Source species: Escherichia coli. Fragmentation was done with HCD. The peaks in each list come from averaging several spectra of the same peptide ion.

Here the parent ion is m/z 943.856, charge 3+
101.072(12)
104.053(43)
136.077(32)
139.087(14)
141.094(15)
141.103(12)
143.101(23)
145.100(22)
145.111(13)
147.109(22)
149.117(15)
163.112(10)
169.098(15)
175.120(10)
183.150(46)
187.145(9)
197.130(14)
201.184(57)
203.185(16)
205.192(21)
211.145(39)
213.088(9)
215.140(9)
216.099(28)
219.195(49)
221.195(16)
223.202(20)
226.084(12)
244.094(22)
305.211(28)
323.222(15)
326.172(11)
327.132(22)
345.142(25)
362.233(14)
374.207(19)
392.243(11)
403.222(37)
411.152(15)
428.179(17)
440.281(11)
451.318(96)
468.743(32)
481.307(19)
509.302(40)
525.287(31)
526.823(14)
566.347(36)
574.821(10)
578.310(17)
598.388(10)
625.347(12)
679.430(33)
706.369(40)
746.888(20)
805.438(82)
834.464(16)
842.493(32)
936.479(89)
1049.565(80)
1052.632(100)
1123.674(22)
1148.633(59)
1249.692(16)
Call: [iTRAQ8plex]-SGEQVMLVTNETLAPLYLDK[iTRAQ8plex] (high, 99%)
Monoisotopic mass: 2828.5455 Da; From protein: 3-dehydroquinate synthase (aroB, P07639); Order not fixed by the main ion series: G2-E3, T9-L13, P15-L16
Peak assignments:
- 451.318: y1
- 566.347: y2
- 679.430: y3
- 842.493: y4
- 1052.632: y6
- 526.823: y6++
- 1123.674: y7
- 392.243: b1
- 578.310: b3
- 706.369: b4
- 805.438: b5
- 936.479: b6
- 1049.565: b7
- 1148.633: b8
- 141.103: internal-AP-CO
- 169.098: internal-AP
- 183.150: internal-PL-CO
- 187.145: internal-TL-CO
- 197.130: internal-TL-H2O
- 211.145: internal-PL
- 215.140: internal-TL
- 216.099: internal-TN
- 226.084: internal-NE-H2O
- 244.094: internal-NE
- 327.132: internal-TNE-H2O
- 345.142: internal-TNE
- 374.207: internal-PLY
- 101.072: Q immonium
- 104.053: M immonium
- 136.077: Y immonium
- 305.211: tag ion